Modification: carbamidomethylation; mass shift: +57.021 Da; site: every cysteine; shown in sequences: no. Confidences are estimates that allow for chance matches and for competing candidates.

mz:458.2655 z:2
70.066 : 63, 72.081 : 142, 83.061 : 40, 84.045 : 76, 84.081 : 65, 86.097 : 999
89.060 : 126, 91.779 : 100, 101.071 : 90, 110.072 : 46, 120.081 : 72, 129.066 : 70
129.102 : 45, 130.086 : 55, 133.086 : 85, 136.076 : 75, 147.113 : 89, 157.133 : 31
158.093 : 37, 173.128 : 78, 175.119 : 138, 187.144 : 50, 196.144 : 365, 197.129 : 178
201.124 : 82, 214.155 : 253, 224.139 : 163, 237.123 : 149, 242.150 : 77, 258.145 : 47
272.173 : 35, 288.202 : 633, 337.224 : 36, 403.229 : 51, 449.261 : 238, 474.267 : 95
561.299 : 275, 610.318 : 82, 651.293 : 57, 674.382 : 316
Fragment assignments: {"175.119": "y1", "288.202": "y2", "403.229": "y3", "474.267": "y4", "561.299": "y5", "674.382": "y6", "242.150": "b2", "158.093": "y1-NH3", "224.139": "b2-H2O", "337.224": "b3-H2O", "610.318": "b6-H2O", "101.071": "a1", "214.155": "a2", "449.261": "p-H2O²⁺", "173.128": "internal LS-CO", "201.124": "internal LS", "84.045": "Q-NH3 immonium", "86.097": "L/I immonium"}
Putative peptide: QILSADLR (near certain, 99%)
Monoisotopic mass: 914.5185 Da; Error: -2.3 ppm; Bonds covered: 6 of 7; Source protein: Puromycin-sensitive aminopeptidase (Npepps, Q11011); Location: 738-745; Organism: Mus musculus; Neutral mass: 914.516 Da

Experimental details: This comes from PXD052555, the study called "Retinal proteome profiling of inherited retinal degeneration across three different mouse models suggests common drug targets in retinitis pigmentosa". Sample source (organism): Mus musculus. Sample conditions: material: retina; genotype: Pde6b rd10 homozygous; health: retinitis pigmentosa model; time: postnatal day 38; setting: dark rearing to postnatal day 28, then cyclic light rearing for 9 days; sex: male. Enzymatic digestion was performed using trypsin. Instrument used: Q Exactive. Fragmentation used: HCD.